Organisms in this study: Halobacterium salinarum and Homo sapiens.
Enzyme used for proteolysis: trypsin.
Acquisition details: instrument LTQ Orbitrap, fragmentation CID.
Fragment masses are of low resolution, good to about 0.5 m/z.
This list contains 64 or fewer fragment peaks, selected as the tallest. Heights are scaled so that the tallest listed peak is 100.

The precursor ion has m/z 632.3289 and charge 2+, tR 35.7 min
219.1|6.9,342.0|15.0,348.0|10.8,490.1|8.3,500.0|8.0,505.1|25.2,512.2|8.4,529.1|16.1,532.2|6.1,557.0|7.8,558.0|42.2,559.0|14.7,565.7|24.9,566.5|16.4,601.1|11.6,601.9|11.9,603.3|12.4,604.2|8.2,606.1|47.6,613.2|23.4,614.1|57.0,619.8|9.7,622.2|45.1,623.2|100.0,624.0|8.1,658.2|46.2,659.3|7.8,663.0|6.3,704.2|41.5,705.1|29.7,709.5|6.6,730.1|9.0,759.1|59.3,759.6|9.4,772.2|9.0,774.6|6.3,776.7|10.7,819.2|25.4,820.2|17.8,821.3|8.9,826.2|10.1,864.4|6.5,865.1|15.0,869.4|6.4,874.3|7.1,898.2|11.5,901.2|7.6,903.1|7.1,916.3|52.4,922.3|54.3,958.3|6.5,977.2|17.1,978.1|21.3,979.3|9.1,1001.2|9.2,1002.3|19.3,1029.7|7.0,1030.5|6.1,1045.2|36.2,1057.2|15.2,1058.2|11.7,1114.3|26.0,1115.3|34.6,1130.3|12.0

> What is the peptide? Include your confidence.
VLEYTGPGVESL
Posterior probability: 95%

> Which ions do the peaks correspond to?
precursor-H2O++: 623.2
y8: 759.1
y9: 922.3
b9: 916.3
b5: 606.1
y7: 658.2
b11-H2O: 1114.3
b4: 505.1
b3: 342.0
y6: 601.1
b9-H2O: 898.2
y3: 348.0
y7 13C: 659.3
y2: 219.1
b6: 663.0